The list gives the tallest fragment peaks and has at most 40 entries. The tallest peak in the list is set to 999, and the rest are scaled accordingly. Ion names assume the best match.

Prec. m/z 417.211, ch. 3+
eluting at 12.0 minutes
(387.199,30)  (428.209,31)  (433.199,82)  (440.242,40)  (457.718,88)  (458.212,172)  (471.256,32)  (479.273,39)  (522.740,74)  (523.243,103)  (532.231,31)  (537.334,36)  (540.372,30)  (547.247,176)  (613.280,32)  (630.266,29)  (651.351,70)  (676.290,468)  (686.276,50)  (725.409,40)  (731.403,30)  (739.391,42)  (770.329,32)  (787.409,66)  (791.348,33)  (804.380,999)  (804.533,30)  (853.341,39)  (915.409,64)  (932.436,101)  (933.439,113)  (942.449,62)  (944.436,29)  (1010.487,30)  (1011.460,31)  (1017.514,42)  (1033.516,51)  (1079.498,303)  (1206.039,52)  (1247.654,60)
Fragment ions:
- y3+ +EER, 433.199
- y4+ +N, 547.247
- y5+ +E, 676.290
- y6+ +K, 804.380
- y7+ +Q, 932.436
- y8+ +F, 1079.498
- y7-NH3+, 915.409
- y7-H2O++, 457.718
- y7-NH3++, 458.212
- y7+ iso1, 933.439
Peptide candidates:
1. AVFQKENEER - 99%
PTMs: none
Chemical formula: C53H84N16O19
Explained intensity: 66%
Bond coverage: 6 of 9
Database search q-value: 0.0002
Source protein: Serine protease inhibitor Kazal-type 5 (SPINK5, Q9NQ38)
Position in protein: 670-679
Protein's organism: Homo sapiens

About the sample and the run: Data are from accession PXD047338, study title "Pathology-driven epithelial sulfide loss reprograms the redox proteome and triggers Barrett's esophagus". Taxonomy: Homo sapiens. Recorded for this sample: material: esophageal biopsy. Digestion enzyme: trypsin. The instrument used was timsTOF Pro 2.